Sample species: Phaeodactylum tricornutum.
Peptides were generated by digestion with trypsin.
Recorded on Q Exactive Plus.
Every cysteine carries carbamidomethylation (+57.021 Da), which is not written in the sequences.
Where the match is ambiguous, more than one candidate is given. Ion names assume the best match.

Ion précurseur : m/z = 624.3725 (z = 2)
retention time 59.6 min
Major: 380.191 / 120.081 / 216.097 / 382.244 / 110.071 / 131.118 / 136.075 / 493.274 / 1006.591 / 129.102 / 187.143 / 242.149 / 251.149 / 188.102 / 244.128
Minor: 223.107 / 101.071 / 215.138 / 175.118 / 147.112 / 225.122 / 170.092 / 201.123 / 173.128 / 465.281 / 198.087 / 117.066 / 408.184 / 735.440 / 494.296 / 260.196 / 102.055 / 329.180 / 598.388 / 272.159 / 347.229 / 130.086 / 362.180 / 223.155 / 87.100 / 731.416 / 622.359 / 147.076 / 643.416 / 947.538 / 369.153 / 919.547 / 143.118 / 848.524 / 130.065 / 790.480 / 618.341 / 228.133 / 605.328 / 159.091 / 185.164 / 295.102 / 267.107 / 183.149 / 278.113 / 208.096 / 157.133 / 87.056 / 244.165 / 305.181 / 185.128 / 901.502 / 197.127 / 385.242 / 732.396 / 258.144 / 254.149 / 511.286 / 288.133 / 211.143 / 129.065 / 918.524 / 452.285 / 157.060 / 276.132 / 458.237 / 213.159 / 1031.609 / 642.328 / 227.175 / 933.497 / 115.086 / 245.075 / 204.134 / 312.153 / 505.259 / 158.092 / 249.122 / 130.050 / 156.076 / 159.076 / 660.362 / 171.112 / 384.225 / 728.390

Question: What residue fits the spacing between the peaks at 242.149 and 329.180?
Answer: The step is 87.031; serine (S) has residue mass 87.032 and matches it.

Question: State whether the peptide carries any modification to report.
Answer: None.

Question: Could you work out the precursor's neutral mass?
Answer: Result 1246.730 Da; calc: (m/z − 1.00728) × 2.

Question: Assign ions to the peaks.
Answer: 147.112 is y1 +K; 260.196 is y2 +L; 347.229 is y3 +S; 494.296 is y4 +F; 622.359 is y5 +Q; 735.440 is y6 +L; 848.524 is y7 +L; 919.547 is y8 +A; 1006.591 is y9 +S; 242.149 is b2 +LQ; 329.180 is b3 +S; 901.502 is b8; 129.102 is y1-18; 130.086 is y1-17; 605.328 is y5-17; 225.122 is b2-17; 312.153 is b3-17; 101.071 is imm. Q; 120.081 is imm. F

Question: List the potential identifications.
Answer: LQSALLQFSLK, 0.99

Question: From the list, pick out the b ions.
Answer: b2, b3 and b8.